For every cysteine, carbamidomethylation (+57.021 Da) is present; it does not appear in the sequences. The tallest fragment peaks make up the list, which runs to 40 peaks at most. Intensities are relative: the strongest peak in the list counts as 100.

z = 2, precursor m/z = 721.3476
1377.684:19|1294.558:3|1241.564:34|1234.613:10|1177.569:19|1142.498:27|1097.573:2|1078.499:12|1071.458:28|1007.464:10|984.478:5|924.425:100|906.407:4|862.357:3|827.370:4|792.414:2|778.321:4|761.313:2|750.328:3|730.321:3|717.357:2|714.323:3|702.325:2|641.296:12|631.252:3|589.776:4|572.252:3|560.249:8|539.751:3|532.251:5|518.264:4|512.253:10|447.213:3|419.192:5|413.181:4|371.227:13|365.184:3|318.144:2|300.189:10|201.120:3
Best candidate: TVVAM(ox)PWEFSMK
Posterior probability: 99%
Modifications: oxidation on M5; Precursor mass error: +1.7 ppm; Intensity explained: 78%; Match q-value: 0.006; Neutral mass: 1440.681 Da; Stretches of unproven order: T1-V2, S10-K12
Annotated peaks: 201.12 is b2 | 300.19 is b3 | 365.18 is y3 | 371.23 is b4 | 413.18 is int. PWE | 512.25 is y4 | 518.26 is b5 | 560.25 is int. PWEF | 641.30 is y5 | 778.32 is int. PWEFSM | 827.37 is y6 | 906.41 is y7-18 | 924.43 is y7 | 1007.46 is y8-64 | 1071.46 is y8 | 1078.50 is y9-64 | 1142.50 is y9 | 1177.57 is y10-64 | 1241.56 is y10

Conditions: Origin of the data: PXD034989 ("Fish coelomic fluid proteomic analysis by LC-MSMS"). Proteolytic enzyme: trypsin. MS used: timsTOF Pro.